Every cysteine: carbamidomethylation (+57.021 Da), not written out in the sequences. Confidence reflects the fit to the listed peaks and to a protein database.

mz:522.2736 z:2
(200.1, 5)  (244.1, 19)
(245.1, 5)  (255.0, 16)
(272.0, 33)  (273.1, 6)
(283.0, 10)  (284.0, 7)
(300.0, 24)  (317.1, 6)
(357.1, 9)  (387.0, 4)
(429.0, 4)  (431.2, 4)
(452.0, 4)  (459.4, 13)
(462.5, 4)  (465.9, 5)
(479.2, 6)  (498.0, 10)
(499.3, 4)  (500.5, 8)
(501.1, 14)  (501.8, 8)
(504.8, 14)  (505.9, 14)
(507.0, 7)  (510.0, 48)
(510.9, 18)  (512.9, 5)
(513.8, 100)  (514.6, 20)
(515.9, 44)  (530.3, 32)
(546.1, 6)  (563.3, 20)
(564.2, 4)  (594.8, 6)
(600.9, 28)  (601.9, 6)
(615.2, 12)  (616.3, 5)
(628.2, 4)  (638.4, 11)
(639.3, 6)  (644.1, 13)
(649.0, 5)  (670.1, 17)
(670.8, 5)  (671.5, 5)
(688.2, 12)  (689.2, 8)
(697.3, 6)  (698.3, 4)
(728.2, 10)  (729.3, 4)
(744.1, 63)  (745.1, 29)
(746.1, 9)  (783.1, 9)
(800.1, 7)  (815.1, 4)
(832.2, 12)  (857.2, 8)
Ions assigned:
y2 +PK	244.1
y3 +L	357.1
y5 +EE	615.2
y6 +E	744.1
y7 +L	857.2
b2 +WL	300.0
a2	272.0
y5 13C	616.3
y6 13C	745.1
Interpretation: WLEEELPK (fairly high, 90%)
Chemical formula: C49H74N10O15
Theoretical neutral mass: 1042.5335 Da
Precursor mass error: -0.8 ppm
Intensity explained: 23%
Bond coverage: 5 of 7
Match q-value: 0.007
Stretches of unproven order: P7-K8

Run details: Peptides were produced with trypsin as the protease. Which fragmentation method? CID. Fragment m/z values are accurate only to about 0.5.